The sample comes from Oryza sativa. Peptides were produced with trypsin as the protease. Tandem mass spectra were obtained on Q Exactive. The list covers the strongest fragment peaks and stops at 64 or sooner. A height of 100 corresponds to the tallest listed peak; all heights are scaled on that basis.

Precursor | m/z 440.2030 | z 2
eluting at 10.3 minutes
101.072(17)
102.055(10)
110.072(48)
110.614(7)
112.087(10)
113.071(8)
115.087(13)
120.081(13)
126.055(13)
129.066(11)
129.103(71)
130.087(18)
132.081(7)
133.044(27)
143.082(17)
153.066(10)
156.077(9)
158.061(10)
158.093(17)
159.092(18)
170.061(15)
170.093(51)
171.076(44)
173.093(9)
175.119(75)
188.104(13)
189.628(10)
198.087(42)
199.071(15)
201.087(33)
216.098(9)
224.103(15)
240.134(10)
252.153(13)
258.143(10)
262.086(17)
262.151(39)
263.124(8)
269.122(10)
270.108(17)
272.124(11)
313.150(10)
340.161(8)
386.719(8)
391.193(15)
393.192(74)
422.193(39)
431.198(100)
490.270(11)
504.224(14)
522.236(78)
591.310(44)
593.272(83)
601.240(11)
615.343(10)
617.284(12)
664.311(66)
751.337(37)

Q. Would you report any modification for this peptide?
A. No reportable modification.

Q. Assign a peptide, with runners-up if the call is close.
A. QSAAEMSR (prob. 99%)

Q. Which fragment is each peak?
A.
175.12 → y1
262.15 → y2
393.19 → y3
522.24 → y4
593.27 → y5
664.31 → y6
751.34 → y7
216.10 → b2
158.09 → y1-17
504.22 → y4-18
198.09 → b2-18
199.07 → b2-17
269.12 → b3-18
270.11 → b3-17
340.16 → b4-18
101.07 → a1
188.10 → a2
431.20 → precursor-18^2
115.09 → int. AA-28
143.08 → int. AA
173.09 → int. AE-28
201.09 → int. AE
272.12 → int. AAE
102.06 → immonium E
112.09 → immonium R-17

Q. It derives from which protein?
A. OSJNBb0004G23.9 protein (OSJNBb0004G23.9, Q7X6D7), residues 132 to 139; the same sequence is also encoded elsewhere (other genes: 2).

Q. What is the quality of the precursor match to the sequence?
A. A theoretical m/z of 440.2031 puts the error at -0.2 ppm.